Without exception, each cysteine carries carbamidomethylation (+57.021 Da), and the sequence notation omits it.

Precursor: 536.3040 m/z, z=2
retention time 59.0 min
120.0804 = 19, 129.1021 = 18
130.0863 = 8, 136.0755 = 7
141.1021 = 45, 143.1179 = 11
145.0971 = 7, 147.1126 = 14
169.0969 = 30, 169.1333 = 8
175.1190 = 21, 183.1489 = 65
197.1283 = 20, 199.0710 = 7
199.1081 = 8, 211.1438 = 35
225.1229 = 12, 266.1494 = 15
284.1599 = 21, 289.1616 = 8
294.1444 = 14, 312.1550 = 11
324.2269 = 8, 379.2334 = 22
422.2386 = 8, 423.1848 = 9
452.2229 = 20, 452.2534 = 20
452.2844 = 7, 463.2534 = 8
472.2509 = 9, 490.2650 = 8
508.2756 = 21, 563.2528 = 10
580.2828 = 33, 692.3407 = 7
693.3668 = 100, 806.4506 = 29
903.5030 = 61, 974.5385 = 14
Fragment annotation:
136.0755	imm Y
141.1021	a(2)
169.0969	b(2)
175.1190	y(1)
183.1489	internal-PI-CO
211.1438	internal-PI
266.1494	b(3)
289.1616	y(3)
324.2269	internal-PIL
379.2334	b(4)
452.2229	y(4)
452.2534	y(8)++
452.2844	internal-PILQ
563.2528	y(5)-NH3
580.2828	y(5)
693.3668	y(6)
806.4506	y(7)
903.5030	y(8)
974.5385	y(9)
Best hit: PAPILQYGGR
Conf.: confident
Also possible: nothing close
Modified residues: none | Molecular formula: C49H78N14O13 | Precursor error: +5.8 ppm | Share of listed intensity explained: 69% | Species: Homo sapiens | Precursor neutral mass: 1070.593 Da

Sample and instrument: The sample was prepared from Homo sapiens. Recorded for this sample: clinical group: histologically normal; time: adult; material: CD8+ T cells; extract: basic reversed-phase peptide fractionation; method: basic reversed-phase fractionation, LTQ Orbitrap Elite; fraction: 06. Fragmented using HCD.